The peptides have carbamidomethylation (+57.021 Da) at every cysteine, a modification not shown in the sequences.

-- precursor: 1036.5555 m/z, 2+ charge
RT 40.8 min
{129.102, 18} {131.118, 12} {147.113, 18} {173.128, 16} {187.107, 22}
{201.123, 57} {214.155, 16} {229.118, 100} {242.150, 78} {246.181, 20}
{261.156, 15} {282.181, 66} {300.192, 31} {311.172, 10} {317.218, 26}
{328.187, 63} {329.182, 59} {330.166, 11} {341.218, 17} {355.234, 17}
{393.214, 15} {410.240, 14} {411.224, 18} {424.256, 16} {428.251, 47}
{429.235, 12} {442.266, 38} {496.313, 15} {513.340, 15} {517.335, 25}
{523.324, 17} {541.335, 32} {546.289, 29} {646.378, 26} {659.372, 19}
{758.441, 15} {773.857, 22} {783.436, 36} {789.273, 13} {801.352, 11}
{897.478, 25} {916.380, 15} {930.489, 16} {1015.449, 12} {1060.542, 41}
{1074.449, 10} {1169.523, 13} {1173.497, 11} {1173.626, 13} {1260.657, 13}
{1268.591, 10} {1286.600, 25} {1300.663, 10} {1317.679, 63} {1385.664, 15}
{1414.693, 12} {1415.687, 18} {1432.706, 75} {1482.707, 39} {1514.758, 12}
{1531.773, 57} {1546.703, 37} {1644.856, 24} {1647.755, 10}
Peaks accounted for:
  129.102 y1-H2O
  147.113 y1
  173.128 int SL-CO
  187.107 b2
  201.123 int SL
  214.155 int LQ-CO
  242.150 int LQ
  246.181 y2
  282.181 b3-H2O
  300.192 b3
  311.172 int SLQ-H2O
  329.182 int SLQ
  341.218 int QLV
  355.234 int LQL
  410.240 b4-H2O
  411.224 b4-NH3
  428.251 b4
  442.266 int SLQL
  513.340 a5
  517.335 y5
  523.324 b5-H2O
  541.335 b5
  646.378 y6
  783.436 y7
  897.478 y8
  1060.542 y9
  1173.626 y10
  1260.657 y11
  1300.663 y12-NH3
  1317.679 y12
  1414.693 y13-H2O
  1415.687 y13-NH3
  1432.706 y13
  1514.758 y14-NH3
  1531.773 y14
  1644.856 y15
Sequence: VSLQLVDGSIYNHEGTIVK
Confidence in the match: 99%
Modified residues: none
Elemental formula: C92H150N24O30
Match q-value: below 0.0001
Measured neutral mass: 2071.096 Da
Order not shown by the fragments: V1-S2, G15-I17
Further peaks fit a co-eluting peptide: VEVVTPEENM(ox)GDVIGDLNK (2+), giving b2 229.118, y2 261.156, b3 328.187, y5 546.289, y6 659.372, y7 758.441, y9 930.489, y14 1546.703, y15 1647.755

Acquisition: The sample was prepared from Prevotella intermedia ATCC 25611 = DSM 20706. Digestion of the proteins employed trypsin. The instrument in this experiment was Orbitrap Fusion Lumos.